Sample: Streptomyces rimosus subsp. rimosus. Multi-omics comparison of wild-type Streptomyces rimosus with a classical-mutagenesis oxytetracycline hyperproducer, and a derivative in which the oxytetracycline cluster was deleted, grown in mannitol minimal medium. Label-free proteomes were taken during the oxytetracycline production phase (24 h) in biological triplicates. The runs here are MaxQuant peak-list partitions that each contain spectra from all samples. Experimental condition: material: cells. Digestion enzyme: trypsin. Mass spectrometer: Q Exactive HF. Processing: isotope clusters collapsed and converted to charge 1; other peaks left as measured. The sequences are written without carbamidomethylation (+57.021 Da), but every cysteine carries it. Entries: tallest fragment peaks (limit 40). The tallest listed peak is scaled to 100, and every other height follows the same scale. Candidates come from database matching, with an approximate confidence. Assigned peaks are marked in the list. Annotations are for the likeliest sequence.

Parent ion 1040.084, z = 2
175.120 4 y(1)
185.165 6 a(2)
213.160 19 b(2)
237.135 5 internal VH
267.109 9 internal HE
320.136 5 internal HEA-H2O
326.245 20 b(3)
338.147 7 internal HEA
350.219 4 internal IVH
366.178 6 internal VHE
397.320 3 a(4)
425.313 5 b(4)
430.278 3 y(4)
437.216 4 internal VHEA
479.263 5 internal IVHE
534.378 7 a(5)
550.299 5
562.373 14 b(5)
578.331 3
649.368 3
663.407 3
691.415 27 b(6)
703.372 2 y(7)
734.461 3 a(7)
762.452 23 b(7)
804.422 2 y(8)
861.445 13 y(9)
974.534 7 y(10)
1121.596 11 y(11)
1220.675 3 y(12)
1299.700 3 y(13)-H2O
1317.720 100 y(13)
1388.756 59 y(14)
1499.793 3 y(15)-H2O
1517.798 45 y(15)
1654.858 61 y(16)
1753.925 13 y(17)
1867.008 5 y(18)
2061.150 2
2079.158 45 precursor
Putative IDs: {"LVIVHEAPVFLGTGSEIAAR": "high, 99%"}
Mods: none
Chemical formula: C95H155N25O27
Monoisotopic mass: 2078.1524 Da
Intensity explained: 97%
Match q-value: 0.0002
Source protein: 3-methyl-2-oxobutanoate dehydrogenase subunit beta (bkdB3, A0ABY3Z2G3)
Protein positions: 259-278
Organism: Streptomyces rimosus